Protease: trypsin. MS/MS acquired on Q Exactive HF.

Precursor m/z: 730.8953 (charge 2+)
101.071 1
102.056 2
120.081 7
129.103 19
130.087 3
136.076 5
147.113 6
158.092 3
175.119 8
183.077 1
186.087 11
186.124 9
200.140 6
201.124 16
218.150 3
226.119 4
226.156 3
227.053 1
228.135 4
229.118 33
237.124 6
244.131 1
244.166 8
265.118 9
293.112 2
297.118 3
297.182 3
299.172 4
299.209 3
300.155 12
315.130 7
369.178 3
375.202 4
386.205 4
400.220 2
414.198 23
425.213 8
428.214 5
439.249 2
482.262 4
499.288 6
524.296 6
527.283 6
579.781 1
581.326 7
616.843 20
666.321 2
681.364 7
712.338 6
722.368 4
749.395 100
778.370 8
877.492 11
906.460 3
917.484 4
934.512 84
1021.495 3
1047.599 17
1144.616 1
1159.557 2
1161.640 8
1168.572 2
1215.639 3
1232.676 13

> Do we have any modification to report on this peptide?
No, nothing to report.

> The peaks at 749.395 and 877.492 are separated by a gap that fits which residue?
gap=128.097; residue=lysine (K); residue mass=128.095

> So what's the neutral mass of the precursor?
(m/z − 1.00728) × 2 = 1459.776 Da.

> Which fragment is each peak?
175.119	y1 +R
425.213	y3 +SY
749.395	y6 +PQV
375.202	y6²⁺
877.492	y7 +K
439.249	y7²⁺
934.512	y8 +G
1047.599	y9 +I
1161.640	y10 +N
581.326	y10²⁺
1232.676	y11 +A
616.843	y11²⁺
681.364	y12²⁺ +E
229.118	b2 +VE
300.155	b3 +A
414.198	b4 +N
527.283	b5 +I
158.092	y1-NH3
917.484	y8-NH3
1144.616	y10-NH3
1215.639	y11-NH3
201.124	a2
386.205	a4
499.288	a5
186.087	internal AN
186.124	internal GK
200.140	internal NI-CO
226.119	internal PQ
226.156	internal KP
228.135	internal NI
297.118	internal EAN-H2O
299.172	internal ANI
299.209	internal IGK
315.130	internal EAN
428.214	internal EANI
101.071	imm Q
102.056	imm E
136.076	imm Y

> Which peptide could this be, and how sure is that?
VEANIGKPQVSYR - 0.99

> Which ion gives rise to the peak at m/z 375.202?
m/z 375.202 is y6²⁺: the last 6 residues (PQVSYR), charge 2+.

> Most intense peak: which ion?
m/z 749.395 = y6; the last 6 residues (PQVSYR), charge 1+.

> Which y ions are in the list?
y1, y3, y6, y7, y8, y9, y10, y11 and y12.

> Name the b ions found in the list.
b2, b3, b4 and b5.